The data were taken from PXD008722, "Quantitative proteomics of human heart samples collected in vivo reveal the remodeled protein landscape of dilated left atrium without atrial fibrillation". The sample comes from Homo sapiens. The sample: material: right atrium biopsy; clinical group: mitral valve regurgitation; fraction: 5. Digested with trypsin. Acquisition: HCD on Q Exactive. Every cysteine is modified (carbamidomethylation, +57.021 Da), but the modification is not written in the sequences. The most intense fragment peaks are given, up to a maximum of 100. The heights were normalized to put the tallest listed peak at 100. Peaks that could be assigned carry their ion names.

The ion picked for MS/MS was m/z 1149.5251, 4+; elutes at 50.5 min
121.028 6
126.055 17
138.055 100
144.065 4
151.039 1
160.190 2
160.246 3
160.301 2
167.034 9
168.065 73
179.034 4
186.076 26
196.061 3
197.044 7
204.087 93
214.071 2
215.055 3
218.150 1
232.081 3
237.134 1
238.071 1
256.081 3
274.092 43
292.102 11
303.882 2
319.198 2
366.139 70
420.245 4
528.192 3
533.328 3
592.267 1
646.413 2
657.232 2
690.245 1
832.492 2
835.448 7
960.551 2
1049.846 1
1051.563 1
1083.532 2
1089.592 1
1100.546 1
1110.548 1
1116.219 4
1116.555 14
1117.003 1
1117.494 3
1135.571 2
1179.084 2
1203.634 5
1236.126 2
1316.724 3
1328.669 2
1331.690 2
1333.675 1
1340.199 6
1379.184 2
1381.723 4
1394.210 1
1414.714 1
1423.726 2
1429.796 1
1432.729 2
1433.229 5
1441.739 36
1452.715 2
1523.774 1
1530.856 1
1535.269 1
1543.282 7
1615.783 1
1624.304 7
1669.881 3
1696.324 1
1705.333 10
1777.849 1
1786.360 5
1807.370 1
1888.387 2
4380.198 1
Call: unidentified